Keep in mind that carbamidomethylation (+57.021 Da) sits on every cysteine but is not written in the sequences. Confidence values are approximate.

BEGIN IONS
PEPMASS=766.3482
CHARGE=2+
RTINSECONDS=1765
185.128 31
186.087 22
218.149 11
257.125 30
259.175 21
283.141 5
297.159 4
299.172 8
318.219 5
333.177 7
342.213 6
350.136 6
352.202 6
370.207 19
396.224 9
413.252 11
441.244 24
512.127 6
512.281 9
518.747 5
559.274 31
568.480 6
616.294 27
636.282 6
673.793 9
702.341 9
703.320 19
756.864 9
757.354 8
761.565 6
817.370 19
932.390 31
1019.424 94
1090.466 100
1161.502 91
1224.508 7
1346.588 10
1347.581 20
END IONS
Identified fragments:
| m/z | ion |
|---|---|
| 1090.466 | y11 |
| 1019.424 | y10 |
| 1161.502 | y12 |
| 185.128 | b2 |
| 559.274 | y5 |
| 932.390 | y9 |
| 257.125 | internal GQA |
| 616.294 | y6 |
| 441.244 | b5 |
| 186.087 | internal GQ |
| 1347.581 | y14 M+1 |
| 703.320 | y7 |
| 370.207 | b4 |
| 817.370 | y8 |
| 413.252 | a5 |
| 218.149 | y2 |
| 1346.588 | y14 |
| 673.793 | y14^2+ |
| 512.281 | b6 |
| 299.172 | internal LGQ |
| 333.177 | y3 |
| 636.282 | y13-H2O^2+ |
| 342.213 | a4 |
| 352.202 | b4-H2O |
Top candidate: ALGQAASDNSGPEDAK as its M+1 isotope (confidence 0.90)
PTMs: none | Explained intensity: 86% | Bonds covered: 11 of 15

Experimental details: This one is from Homo sapiens. Experimental condition: material: cell lysate tryptic digest; method: 1D RP UHPLC-MS/MS, 240 min gradient. Digestion protease: trypsin. Fragmentation type: HCD.